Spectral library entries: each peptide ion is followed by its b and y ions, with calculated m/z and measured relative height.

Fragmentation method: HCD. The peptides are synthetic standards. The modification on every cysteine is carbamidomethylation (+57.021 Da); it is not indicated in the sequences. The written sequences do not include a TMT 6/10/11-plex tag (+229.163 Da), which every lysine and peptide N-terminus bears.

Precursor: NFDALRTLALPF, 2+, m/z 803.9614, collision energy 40
166.086 [30] "y1+"
263.139 [999] "y2+"
344.213 [300] "b1+"
376.223 [40] "y3+"
473.769 [110] "b6++"
491.282 [90] "b2+"
524.293 [90] "b7++"
558.824 [40] "y10++"
580.835 [210] "b8++"
606.308 [519] "b3+"
616.353 [340] "b9++"
672.896 [120] "b10++"
677.346 [320] "b4+"
721.422 [20] "b11++"
790.430 [210] "b5+"
817.493 [30] "y7+"
946.531 [10] "b6+"
1001.614 [240] "y9+"
1047.578 [20] "b7+"
1116.641 [60] "y10+"
1160.662 [60] "b8+"
1231.700 [80] "b9+"
1263.710 [40] "y11+"
1344.784 [30] "b10+"

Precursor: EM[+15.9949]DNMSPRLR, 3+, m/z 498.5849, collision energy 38
175.119 [320] "y1+"
271.182 [100] "y4++"
288.203 [50] "y2+"
314.698 [50] "y5++"
359.213 [110] "b1+"
380.218 [60] "y6++"
437.240 [999] "y7++"
494.753 [100] "y8++"
506.248 [40] "b2+"
541.357 [110] "y4+"
603.776 [40] "b8++"
621.275 [90] "b3+"
628.389 [50] "y5+"
735.318 [100] "b4+"
866.359 [20] "b5+"

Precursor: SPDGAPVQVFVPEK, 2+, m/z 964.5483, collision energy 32
317.202 [210] "b1+"
376.276 [230] "y1+"
505.318 [20] "y2+"
529.282 [350] "b3+"
586.303 [80] "b4+"
602.371 [999] "y3+"
636.382 [10] "y9++"
657.341 [370] "b5+"
701.440 [150] "y4+"
754.393 [20] "b6+"
806.451 [60] "y13++"
848.508 [160] "y5+"
853.462 [90] "b7+"
947.576 [90] "y6+"
981.520 [140] "b8+"
1075.635 [50] "y7+"
1080.589 [120] "b9+"
1227.657 [170] "b10+"
1271.756 [140] "y9+"
1326.725 [220] "b11+"
1399.815 [80] "y11+"
1552.821 [30] "b13+"
1611.894 [50] "y13+"